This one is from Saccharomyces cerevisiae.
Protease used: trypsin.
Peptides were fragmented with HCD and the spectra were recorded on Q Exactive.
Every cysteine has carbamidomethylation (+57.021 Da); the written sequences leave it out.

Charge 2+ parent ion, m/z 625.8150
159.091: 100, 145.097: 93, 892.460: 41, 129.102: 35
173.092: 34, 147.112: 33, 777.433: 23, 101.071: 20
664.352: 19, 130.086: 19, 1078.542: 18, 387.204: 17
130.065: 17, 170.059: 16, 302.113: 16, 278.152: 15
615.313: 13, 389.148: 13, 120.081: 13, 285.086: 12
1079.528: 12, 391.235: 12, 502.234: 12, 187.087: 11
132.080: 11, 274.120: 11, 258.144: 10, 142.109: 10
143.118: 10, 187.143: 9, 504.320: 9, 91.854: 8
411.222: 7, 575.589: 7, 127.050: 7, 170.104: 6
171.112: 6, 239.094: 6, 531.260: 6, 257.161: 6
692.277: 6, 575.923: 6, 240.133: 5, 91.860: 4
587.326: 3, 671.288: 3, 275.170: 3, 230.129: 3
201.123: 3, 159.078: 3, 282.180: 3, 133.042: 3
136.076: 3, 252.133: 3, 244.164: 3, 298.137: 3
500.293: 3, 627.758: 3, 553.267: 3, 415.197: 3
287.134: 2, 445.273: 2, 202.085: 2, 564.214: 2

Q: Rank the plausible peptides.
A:
#1 TAWDLCLLMK (confidence 99%)

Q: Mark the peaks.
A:
159.09,W immonium
145.10,a(2)
892.46,y(7)
129.10,y(1)-H2O
173.09,b(2)
147.11,y(1)
777.43,y(6)
664.35,y(5)
130.09,y(1)-NH3
1078.54,y(8)
387.20,int. LCL
302.11,int. WD
278.15,y(2)
389.15,int. DLC
391.24,y(3)
502.23,int. DLCL
274.12,int. LC
504.32,y(4)
531.26,y(8)-NH3 2+
133.04,C(cam) immonium
415.20,int. WDL